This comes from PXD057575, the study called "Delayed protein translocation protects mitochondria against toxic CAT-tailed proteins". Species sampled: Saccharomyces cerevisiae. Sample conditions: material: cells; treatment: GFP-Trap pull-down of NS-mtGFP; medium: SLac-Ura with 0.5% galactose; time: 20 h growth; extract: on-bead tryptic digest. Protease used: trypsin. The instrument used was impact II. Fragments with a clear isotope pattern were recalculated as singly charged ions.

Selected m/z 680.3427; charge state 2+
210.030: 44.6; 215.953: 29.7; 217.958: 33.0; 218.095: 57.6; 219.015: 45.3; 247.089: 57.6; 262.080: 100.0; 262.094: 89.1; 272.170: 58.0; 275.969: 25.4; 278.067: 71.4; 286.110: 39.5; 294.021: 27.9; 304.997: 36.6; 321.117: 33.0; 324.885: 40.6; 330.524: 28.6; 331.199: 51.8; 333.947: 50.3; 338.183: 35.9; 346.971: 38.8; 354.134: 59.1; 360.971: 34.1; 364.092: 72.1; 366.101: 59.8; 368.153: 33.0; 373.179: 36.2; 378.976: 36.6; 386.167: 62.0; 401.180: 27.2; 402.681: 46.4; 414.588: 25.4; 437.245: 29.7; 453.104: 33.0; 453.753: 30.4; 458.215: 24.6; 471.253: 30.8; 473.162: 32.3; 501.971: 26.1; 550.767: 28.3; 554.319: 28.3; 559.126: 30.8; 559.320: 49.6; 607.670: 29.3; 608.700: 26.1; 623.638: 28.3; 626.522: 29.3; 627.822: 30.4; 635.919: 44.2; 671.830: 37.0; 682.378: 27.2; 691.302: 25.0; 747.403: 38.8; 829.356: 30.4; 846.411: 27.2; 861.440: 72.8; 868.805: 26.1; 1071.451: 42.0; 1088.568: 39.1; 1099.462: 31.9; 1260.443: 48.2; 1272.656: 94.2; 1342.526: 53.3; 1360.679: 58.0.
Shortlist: {"SPSNLNSTSVTPR": "90%"}
Mods: none; Formula: C55H94N18O22; Theoretical neutral mass: 1358.6790 Da; Explained intensity: 19%; Backbone bonds with an ion: 7 of 12; From protein: Tricalbin-3 (TCB3, Q03640); Location: 1340-1352; Observed mass: 1358.671 Da; Order not shown by the fragments: P2-S3, S7-T8, S9-T11, P12-R13
Fragment ions:
272.170: y2
559.320: y5
747.403: y7
861.440: y8
1088.568: y10
1272.656: y12
386.167: b4
627.822: y12-H2O^2
368.153: b4-H2O
671.830: prec-NH3^2